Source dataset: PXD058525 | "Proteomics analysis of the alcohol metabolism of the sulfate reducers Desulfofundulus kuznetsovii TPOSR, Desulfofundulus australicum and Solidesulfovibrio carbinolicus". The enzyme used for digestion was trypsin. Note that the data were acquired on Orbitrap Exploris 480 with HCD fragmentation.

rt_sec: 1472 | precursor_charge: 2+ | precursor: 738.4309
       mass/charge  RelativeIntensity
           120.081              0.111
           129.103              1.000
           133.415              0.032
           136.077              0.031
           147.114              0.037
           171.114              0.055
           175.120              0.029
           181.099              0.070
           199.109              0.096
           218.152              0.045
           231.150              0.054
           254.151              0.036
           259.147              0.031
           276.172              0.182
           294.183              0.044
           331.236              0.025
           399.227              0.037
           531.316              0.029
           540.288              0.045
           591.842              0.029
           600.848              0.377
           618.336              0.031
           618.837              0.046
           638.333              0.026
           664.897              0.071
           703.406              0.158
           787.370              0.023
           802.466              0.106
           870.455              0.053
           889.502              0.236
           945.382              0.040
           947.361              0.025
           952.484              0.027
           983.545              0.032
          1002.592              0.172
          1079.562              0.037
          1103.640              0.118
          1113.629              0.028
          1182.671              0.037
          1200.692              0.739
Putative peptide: FKPTLSVTAAELAK 0.99
Calculated monoisotopic mass: 1474.8395 Da
Precursor error: +5.2 ppm
Explained intensity: 85%
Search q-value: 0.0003
Protein match: Adenylyl-sulfate reductase subunit alpha (aprA, A0A4P6HRV0)
Location: 496-509
Neutral mass: 1474.847 Da
Order not fixed by the main ion series: T8-A9, A10-E11
Annotated peaks: y1 at 147.114; y2 at 218.152; y3 at 331.236; y5 at 531.316; y7 at 703.406; y8 at 802.466; y9 at 889.502; y10 at 1002.592; y11 at 1103.640; y12 at 1200.692; y12++ at 600.848; y13++ at 664.897; b2 at 276.172; y1-H2O at 129.103; y12-H2O at 1182.671; y12-H2O++ at 591.842; b2-NH3 at 259.147; int. PT-CO at 171.114; int. PT-H2O at 181.099; int. PT at 199.109; int. PTLS at 399.227; imm F at 120.081